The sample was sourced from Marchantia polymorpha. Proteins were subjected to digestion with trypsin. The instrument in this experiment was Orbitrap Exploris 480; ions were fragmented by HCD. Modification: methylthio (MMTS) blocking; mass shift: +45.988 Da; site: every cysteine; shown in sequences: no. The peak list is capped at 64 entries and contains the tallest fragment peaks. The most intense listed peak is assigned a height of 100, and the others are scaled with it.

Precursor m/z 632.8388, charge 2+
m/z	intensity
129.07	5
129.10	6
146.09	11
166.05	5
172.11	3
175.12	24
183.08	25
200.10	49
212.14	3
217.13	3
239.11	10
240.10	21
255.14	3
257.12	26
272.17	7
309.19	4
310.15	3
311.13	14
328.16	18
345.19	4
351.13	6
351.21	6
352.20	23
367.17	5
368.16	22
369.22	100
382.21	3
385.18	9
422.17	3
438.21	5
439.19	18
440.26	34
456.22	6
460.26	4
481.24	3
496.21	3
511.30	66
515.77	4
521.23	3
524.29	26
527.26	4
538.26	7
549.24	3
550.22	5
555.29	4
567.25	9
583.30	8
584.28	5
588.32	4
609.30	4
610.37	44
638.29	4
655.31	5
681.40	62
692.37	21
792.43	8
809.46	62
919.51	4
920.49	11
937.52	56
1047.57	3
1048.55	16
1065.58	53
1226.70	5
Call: AQQQQAVAAPPR (prob. 0.99)
Calculated monoisotopic mass: 1263.6684 Da
Precursor mass error: -4.2 ppm
Cleavages seen: 10 of 11
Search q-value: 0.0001
Observed mass: 1263.663 Da
Order not shown by the fragments: A1-Q2
Marked peaks: 369.22 (y3), 511.30 (y5), 809.46 (y8), 681.40 (y7), 937.52 (y9), 1065.58 (y10), 200.10 (b2), 610.37 (y6), 440.26 (y4), 257.12 (internal QQ), 183.08 (b2-NH3), 175.12 (y1), 352.20 (y3-NH3), 439.19 (b4-NH3), 328.16 (b3), 1048.55 (y10-NH3), 311.13 (b3-NH3), 920.49 (y9-NH3), 385.18 (internal QQQ), 567.25 (b5-NH3), 792.43 (y8-NH3), 272.17 (y2), 456.22 (b4), 351.21 (y3-H2O), 655.31 (b6), 438.21 (b4-H2O), 584.28 (b5), 638.29 (b6-NH3), 310.15 (b3-H2O), 172.11 (a2), 255.14 (y2-NH3)